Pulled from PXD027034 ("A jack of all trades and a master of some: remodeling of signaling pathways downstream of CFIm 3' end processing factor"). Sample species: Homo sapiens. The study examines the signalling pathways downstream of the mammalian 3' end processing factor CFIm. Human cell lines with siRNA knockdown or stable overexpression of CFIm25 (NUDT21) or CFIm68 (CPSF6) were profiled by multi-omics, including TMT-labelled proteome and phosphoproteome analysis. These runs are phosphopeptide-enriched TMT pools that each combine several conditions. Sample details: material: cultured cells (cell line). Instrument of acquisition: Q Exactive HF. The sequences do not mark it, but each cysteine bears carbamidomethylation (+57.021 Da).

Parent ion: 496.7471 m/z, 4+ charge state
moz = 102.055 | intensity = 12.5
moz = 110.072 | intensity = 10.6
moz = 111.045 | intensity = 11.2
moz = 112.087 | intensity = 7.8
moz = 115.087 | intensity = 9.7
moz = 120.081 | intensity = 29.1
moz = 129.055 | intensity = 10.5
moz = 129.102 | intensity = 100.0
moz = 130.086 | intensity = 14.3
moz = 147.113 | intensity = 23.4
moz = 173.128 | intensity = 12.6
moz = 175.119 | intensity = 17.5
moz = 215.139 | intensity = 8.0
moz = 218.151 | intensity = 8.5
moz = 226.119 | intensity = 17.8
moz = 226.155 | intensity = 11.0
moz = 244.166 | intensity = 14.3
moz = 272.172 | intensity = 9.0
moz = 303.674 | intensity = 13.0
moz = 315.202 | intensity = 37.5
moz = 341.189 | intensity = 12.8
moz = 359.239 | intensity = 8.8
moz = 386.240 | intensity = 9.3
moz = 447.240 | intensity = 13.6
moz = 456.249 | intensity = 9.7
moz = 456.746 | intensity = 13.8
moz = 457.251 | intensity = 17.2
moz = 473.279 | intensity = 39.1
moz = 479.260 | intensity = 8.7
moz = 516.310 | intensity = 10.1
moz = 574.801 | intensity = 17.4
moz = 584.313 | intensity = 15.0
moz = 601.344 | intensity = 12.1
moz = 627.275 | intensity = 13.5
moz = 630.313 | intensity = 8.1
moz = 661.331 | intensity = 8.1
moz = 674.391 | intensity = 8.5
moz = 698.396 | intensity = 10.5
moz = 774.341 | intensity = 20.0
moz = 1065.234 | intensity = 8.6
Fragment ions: none
Likeliest peptide: no reliable match